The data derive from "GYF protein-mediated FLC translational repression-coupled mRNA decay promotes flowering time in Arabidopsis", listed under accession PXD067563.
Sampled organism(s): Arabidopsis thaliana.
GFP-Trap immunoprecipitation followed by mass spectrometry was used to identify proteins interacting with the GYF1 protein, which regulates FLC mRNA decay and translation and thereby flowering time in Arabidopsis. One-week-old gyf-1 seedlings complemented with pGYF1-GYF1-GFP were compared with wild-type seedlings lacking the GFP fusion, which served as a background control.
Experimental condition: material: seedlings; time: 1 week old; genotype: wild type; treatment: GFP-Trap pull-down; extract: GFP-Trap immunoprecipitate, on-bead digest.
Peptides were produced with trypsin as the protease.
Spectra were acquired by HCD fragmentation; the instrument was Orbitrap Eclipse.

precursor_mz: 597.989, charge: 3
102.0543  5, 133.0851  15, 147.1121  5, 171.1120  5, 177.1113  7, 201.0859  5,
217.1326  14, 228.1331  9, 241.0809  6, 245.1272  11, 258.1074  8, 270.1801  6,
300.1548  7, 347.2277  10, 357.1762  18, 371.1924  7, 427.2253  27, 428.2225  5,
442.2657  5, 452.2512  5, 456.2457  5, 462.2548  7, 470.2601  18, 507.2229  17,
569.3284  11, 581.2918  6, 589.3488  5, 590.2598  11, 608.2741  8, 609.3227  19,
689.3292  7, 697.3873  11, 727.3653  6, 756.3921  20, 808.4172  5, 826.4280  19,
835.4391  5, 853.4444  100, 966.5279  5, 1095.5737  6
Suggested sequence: LGVAEVQELPFFDTVK (prob. 99%)
Modified residues: none
Molecular formula: C84H130N18O25
Monoisotopic mass: 1790.9455 Da
Cleavages seen: 12 of 15
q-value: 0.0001
Measured neutral mass: 1790.945 Da
Residues whose order the peaks leave open: L1-G2, A4-E5, T14-V15
Ion assignments: y1 +K (147.1121); y3 +TV (347.2277); y4 +D (462.2548); y5 +F (609.3227); y6 +F (756.3921); y7 +P (853.4444); y7++ (427.2253); y8 +L (966.5279); y9 +E (1095.5737); b2 +LG (171.1120); b3 +V (270.1801); b5 +AE (470.2601); b6 +V (569.3284); b7 +Q (697.3873); b8 +E (826.4280); y7-H2O (835.4391); b5-H2O (452.2512); b8-H2O (808.4172); a5 (442.2657); internal AE (201.0859); internal PF-CO (217.1326); internal VQ (228.1331); internal PF (245.1272); internal QE (258.1074); internal VAE (300.1548); internal EVQ (357.1762); internal QEL (371.1924); internal PFFD (507.2229); internal PFFDT (608.2741); imm E (102.0543)